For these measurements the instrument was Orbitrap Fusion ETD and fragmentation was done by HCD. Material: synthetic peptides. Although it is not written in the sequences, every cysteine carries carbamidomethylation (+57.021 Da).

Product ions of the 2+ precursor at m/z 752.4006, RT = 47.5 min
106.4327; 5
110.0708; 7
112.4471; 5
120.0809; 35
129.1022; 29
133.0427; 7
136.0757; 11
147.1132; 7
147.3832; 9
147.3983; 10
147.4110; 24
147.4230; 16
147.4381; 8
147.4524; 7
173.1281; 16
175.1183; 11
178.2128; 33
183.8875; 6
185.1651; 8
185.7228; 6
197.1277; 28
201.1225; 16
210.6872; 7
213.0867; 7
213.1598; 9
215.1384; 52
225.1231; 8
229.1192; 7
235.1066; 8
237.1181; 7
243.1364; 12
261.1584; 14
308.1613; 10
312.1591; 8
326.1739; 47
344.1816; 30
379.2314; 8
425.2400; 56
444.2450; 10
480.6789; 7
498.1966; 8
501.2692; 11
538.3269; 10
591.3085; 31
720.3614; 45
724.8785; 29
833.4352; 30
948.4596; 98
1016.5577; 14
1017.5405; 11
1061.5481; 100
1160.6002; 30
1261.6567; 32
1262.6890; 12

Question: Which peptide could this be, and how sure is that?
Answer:
1. ELTVIDLESEISR - 99%

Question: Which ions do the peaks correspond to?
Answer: 175.1183 = y1+, 591.3085 = y5+, 720.3614 = y6+, 833.4352 = y7+, 948.4596 = y8+, 1061.5481 = y9+, 1160.6002 = y10+, 1261.6567 = y11+, 243.1364 = b2+, 344.1816 = b3+, 225.1231 = b2-H2O+, 326.1739 = b3-H2O+, 425.2400 = b4-H2O+, 538.3269 = b5-H2O+, 215.1384 = a2+, 173.1281 = int(TV-CO), 185.1651 = int(VI-CO), 201.1225 = int(TV), 213.1598 = int(VI), 229.1192 = int(ID)

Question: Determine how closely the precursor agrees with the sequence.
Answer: The mass error is +2.6 ppm, as the calculated m/z is 752.3987.

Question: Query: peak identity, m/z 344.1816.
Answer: m/z: 344.1816 | Ion: b3+ | Description: the first 3 residues (ELT), charge 1+

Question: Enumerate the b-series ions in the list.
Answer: b2 and b3.

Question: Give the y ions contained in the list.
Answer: y1, y5, y6, y7, y8, y9, y10 and y11.